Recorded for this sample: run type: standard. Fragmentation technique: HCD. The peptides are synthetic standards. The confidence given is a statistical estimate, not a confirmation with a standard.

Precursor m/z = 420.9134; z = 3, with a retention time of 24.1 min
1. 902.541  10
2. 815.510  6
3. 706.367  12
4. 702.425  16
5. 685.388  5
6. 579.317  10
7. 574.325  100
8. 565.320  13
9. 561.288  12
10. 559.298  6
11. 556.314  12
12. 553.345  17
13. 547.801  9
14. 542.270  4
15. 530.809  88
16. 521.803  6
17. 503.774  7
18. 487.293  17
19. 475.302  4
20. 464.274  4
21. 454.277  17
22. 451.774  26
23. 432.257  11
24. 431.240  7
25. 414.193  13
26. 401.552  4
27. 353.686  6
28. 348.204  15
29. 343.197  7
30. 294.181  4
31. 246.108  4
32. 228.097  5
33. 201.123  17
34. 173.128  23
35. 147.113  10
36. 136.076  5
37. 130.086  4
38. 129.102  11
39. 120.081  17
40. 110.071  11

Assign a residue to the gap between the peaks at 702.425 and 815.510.
Between the peaks lies a gap of 113.085, matching leucine or isoleucine (L/I), for which the residue mass is 113.084.

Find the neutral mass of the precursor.
The calculation (m/z − 1.00728) × 3 returns 1259.718 Da.

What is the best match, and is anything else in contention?
#1 LSSASLNIRTAK	99%

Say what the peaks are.
y11++ = 574.325 | y10++ = 530.809 | y8++ = 451.774 | a2 = 173.128 | y9++ = 487.293 | b2 = 201.123 | y6 = 702.425 | y11-H2O++ = 565.320 | y1-H2O = 129.102 | y8 = 902.541 | y1 = 147.113 | y10-H2O++ = 521.803 | y7 = 815.510 | int(SSA-H2O) = 228.097 | y4 = 475.302 | int(SSA) = 246.108 | y1-NH3 = 130.086

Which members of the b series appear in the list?
b2.

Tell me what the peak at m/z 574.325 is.
Assignment for m/z 574.325: y11++, i.e. the last 11 residues (SSASLNIRTAK), charge 2+.